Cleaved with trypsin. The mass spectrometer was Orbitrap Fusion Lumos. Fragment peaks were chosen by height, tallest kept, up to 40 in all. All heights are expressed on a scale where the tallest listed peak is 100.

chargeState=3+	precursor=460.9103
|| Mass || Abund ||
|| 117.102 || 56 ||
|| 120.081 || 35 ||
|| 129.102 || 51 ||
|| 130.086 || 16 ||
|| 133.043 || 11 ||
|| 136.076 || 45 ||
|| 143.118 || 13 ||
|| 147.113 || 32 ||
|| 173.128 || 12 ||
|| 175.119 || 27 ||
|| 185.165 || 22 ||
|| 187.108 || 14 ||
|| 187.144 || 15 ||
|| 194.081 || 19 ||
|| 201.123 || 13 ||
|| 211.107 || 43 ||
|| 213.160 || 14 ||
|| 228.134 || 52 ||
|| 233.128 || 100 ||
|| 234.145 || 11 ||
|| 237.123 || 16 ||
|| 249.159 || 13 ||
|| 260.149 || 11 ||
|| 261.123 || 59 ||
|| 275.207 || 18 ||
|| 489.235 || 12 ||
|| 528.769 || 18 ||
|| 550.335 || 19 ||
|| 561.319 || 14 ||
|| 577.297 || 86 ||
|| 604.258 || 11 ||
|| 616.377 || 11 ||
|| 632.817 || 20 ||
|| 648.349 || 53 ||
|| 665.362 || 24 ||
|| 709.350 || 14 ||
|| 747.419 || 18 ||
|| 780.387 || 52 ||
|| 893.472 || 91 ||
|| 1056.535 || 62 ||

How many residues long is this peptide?
11 residues long.

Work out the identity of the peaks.
147.113 y1 +K | 275.207 y2 +K | 550.335 y4 +FQ | 665.362 y5 +D | 780.387 y6 +D | 893.472 y7 +L | 1056.535 y8 +Y | 528.769 y8(2+) | 577.297 y9(2+) +P | 228.134 b2 +VQ | 129.102 y1-H2O | 130.086 y1-NH3 | 632.817 y10-NH3(2+) | 211.107 b2-NH3 | 233.128 int PY-CO | 261.123 int PY | 489.235 int PYLD | 604.258 int PYLDD | 120.081 F immonium | 136.076 Y immonium

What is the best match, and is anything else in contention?
VQPYLDDFQKK [very high, 99%]

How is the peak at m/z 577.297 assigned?
m/z: 577.297 | Ion: y9(2+) | Description: the last 9 residues (PYLDDFQKK), charge 2+

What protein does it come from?
Apolipoprotein A-I (APOA1, P02647), residues 121 to 131.